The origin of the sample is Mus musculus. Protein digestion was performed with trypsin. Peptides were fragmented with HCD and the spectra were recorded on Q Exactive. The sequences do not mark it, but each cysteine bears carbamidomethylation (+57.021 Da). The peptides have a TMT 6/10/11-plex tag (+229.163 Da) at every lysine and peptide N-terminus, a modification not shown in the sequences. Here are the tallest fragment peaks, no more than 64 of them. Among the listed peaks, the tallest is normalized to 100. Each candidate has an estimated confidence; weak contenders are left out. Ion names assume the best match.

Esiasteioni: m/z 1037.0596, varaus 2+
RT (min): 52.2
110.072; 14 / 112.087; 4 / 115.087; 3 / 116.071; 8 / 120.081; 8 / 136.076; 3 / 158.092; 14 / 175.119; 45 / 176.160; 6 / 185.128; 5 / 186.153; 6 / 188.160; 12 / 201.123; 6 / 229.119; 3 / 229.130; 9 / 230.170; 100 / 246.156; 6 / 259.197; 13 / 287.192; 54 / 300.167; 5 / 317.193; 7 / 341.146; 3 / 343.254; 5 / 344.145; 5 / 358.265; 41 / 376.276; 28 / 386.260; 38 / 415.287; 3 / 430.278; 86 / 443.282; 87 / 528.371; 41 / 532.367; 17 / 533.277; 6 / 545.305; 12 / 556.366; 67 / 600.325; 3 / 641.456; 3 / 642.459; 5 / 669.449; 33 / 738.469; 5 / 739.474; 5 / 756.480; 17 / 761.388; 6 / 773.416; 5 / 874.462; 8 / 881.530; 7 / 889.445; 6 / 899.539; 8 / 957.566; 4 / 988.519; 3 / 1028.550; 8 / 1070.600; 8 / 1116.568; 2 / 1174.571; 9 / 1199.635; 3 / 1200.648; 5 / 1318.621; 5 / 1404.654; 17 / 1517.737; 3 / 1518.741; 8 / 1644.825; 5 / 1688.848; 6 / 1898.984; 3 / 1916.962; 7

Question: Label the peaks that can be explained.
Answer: 175.119 y1 +R, 246.156 y2 +A, 317.193 y3 +A, 430.278 y4 +I, 545.305 y5 +D, 773.416 y7 +VE, 874.462 y8 +T, 1174.571 y11 +GNE, 1404.654 y13 +SE[Methyl], 1517.737 y14 +I, 287.192 b1 +G, 386.260 b2 +V, 443.282 b3 +G, 556.366 b4 +I, 669.449 b5 +I, 756.480 b6 +S, 899.539 b7 +E[Methyl], 1070.600 b9 +GN, 1898.984 b17, 158.092 y1-NH3, 229.130 y2-NH3, 300.167 y3-NH3, 738.469 b6-H2O, 881.530 b7-H2O, 259.197 a1, 358.265 a2, 415.287 a3, 528.371 a4, 641.456 a5, 1028.550 precursor-NH3++, 185.128 int(IA), 201.123 int(IS), 229.119 int(VE), 344.145 int(VED), 112.087 imm. R-NH3, 230.170 intact tag

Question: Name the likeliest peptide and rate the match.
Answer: GVGIISE[Methyl]GNETVEDIAAR [90%]

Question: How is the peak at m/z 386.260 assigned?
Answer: Ion b2 is the peak at m/z 386.260: the first 2 residues (GV), charge 1+.